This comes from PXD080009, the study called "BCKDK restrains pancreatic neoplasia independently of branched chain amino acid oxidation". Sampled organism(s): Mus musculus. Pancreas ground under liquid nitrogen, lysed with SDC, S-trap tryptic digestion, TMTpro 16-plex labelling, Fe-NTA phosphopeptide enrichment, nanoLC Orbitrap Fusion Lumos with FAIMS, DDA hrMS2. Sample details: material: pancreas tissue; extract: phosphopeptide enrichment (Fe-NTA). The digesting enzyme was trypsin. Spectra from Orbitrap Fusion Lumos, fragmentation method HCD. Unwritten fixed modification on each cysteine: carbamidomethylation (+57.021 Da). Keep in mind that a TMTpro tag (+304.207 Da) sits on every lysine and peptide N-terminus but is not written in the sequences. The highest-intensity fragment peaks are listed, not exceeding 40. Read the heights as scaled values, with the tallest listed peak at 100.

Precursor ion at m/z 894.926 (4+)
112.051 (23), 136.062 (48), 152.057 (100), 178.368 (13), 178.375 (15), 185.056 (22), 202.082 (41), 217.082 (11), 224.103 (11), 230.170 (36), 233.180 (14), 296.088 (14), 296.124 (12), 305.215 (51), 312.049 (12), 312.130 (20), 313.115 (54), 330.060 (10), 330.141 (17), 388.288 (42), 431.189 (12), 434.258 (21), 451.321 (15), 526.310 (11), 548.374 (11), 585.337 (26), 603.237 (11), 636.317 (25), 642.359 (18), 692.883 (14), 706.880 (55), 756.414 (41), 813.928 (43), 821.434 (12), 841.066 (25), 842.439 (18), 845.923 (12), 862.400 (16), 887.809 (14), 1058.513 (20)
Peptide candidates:
* ESDTKNEVNGTSEDIKSEGDTQS(ph)N, 0.85
Molecular formula: C124[13C]21H238N33[15N]6O62P
Share of listed intensity explained: 32%
Backbone bonds with an ion: 6 of 23
Source protein: Luc7-like protein 3 (Luc7l3, Q5SUF2)
Observed mass: 3575.675 Da
Interpreted peaks: 202.082 is y2-H3PO4+ | 305.215 is cleaved tag | 330.141 is y3-H3PO4+ | 431.189 is y4-H3PO4+ | 434.258 is b1+ | 585.337 is b5++ | 603.237 is y6-H3PO4+ | 636.317 is b3+ | 642.359 is b6++ | 706.880 is b7++ | 756.414 is b8++